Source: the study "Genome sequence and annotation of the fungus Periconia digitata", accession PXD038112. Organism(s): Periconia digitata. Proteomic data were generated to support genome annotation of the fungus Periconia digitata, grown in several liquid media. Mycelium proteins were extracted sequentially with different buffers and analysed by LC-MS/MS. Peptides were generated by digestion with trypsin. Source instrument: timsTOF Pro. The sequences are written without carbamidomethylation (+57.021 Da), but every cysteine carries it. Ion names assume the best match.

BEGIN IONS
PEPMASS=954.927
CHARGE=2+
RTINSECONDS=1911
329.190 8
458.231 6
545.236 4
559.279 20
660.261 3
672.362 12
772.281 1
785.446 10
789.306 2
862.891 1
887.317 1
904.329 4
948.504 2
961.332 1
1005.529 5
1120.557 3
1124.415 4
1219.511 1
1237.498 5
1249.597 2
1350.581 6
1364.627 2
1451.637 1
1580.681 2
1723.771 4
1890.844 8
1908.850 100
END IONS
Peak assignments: 329.190 is y3+, 458.231 is y4+, 559.279 is y5+, 672.362 is y6+, 785.446 is y7+, 948.504 is y8+, 1005.529 is y9+, 1120.557 is y10+, 1249.597 is y11+, 1364.627 is y12+, 1723.771 is y15+, 545.236 is b5+, 660.261 is b6+, 789.306 is b7+, 904.329 is b8+, 1124.415 is b10+, 1237.498 is b11+, 1350.581 is b12+, 1451.637 is b13+, 1580.681 is b14+, 772.281 is b7-NH3+, 1908.850 is precursor+
Best candidate: GQLDMDEDGYLITEPGR (firm, 99%)
Elemental formula: C80H125N21O31S
Intensity explained: 94%
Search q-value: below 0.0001
Stretches of unproven order: G1-Q2, L3-M5, P15-R17